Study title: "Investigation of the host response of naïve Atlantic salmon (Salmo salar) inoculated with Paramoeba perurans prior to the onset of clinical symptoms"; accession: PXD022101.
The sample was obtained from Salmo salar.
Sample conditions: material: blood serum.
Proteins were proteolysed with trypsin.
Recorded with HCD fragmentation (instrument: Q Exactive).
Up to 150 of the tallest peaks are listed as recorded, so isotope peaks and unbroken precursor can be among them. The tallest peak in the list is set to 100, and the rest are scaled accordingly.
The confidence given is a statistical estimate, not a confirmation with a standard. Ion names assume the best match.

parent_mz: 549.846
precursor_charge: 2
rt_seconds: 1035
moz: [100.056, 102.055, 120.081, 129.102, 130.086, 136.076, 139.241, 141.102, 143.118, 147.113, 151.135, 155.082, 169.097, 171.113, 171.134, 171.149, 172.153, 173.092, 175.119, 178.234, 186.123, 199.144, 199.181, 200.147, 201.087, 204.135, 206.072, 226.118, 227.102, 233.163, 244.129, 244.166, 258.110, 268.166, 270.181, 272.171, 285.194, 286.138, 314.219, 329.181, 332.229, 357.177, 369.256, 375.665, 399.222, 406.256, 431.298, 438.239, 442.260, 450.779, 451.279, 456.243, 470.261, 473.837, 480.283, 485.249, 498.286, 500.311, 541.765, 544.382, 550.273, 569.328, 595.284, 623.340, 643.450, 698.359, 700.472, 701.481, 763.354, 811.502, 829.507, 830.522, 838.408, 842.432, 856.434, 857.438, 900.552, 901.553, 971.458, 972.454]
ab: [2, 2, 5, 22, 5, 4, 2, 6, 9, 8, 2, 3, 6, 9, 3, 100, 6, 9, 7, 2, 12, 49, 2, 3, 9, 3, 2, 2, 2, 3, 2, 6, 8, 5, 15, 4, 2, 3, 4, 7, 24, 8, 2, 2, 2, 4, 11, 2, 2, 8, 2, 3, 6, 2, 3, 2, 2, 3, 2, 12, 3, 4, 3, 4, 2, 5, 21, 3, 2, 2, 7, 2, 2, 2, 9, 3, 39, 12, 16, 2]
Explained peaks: 147.113: y1; 332.229: y2; 431.298: y3; 544.382: y4; 643.450: y5; 700.472: y6; 829.507: y7; 900.552: y8; 450.779: y8²⁺; 500.311: y9²⁺; 199.144: b2; 270.181: b3; 399.222: b4; 456.243: b5; 129.102: y1-H2O; 130.086: y1-NH3; 314.219: y2-H2O; 811.502: y7-H2O; 406.256: y7-H2O²⁺; 438.239: b5-H2O; 171.149: a2; 143.118: int VA-CO; 171.113: int VA; 173.092: int AE-CO; 201.087: int AE; 258.110: int AEG; 285.194: int VK(cam); 286.138: int EGV; 357.177: int VAEG; 102.055: immonium E; 172.153: a2 isotope; 200.147: b2 isotope; 451.279: y8²⁺ isotope; 701.481: y6 isotope; 901.553: y8 isotope
Best hit: VVAEGVLVK(cam)K (0.75)